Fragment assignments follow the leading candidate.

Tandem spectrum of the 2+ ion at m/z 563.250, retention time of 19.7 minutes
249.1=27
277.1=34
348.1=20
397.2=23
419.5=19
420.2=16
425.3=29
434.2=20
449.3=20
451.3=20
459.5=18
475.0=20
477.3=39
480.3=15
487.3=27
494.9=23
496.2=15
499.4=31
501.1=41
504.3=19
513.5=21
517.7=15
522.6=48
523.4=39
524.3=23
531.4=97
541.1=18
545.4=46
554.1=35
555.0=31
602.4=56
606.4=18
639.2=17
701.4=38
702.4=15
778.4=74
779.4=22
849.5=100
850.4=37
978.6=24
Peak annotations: 477.3 y4, 606.4 y5, 778.4 y7, 849.5 y8, 425.3 y8(2+), 978.6 y9, 277.1 b2, 348.1 b3, 249.1 a2, 554.1 precursor-H2O(2+), 779.4 y7 M+1, 850.4 y8 M+1
Leading candidate: M(ox)EAGDEMAKK (confident, 99%)
Elemental formula: C44H76N12O18S2; Bond coverage: 5 of 9; Residues whose order the peaks leave open: G4-D5, M7-K10

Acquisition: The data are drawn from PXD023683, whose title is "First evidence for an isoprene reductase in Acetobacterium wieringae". Proteins were cut into peptides with trypsin. MS/MS on Orbitrap Fusion Lumos, fragmentation by HCD. MS2 resolution: low (0.5 m/z tolerance).